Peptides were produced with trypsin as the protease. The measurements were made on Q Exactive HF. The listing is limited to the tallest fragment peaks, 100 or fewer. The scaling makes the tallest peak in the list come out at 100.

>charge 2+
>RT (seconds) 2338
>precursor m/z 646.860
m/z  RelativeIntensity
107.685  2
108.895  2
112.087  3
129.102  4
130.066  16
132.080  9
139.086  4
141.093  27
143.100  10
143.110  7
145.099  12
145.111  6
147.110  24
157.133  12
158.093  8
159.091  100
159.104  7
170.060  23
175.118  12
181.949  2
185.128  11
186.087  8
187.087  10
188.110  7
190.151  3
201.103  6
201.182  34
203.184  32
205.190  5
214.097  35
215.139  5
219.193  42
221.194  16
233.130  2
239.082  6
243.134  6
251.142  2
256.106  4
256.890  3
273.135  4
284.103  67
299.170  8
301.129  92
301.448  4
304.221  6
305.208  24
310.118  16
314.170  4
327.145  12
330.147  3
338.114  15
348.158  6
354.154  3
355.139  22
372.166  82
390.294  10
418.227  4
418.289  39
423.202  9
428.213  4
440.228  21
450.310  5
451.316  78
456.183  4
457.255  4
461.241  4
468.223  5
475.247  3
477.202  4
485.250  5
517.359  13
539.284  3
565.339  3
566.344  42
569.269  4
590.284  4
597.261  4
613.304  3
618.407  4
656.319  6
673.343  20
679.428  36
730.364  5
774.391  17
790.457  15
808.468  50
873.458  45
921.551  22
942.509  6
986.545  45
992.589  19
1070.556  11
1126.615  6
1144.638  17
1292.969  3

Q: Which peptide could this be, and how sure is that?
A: WNAIELDK(itraq8)
How sure: near certain
Alternative assignments: -

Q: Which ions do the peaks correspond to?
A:
  157.133 internal-AI-CO
  158.093 internal-NA-CO
  159.091 imm. W
  185.128 internal-AI
  186.087 internal-NA
  215.139 internal-IE-CO
  243.134 internal-IE
  273.135 a2
  284.103 b2-NH3
  299.170 internal-NAI
  301.129 b2
  314.170 internal-AIE
  354.154 b3-H2O
  355.139 b3-NH3
  372.166 b3
  428.213 internal-NAIE
  451.316 y1
  457.255 a4
  468.223 b4-NH3
  485.250 b4
  566.344 y2
  597.261 b5-NH3
  679.428 y3
  790.457 y4-H2O
  808.468 y4
  921.551 y5
  992.589 y6

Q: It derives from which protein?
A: Hemocyanin subunit L2 (C7M84_018733, A0A423SGU8), residues 1182 to 1189 (shared; other genes: 20).

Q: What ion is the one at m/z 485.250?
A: It is b4 at m/z 485.250: the first 4 residues (WNAI), charge 1+.

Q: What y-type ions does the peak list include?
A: y1, y2, y3, y4, y5 and y6.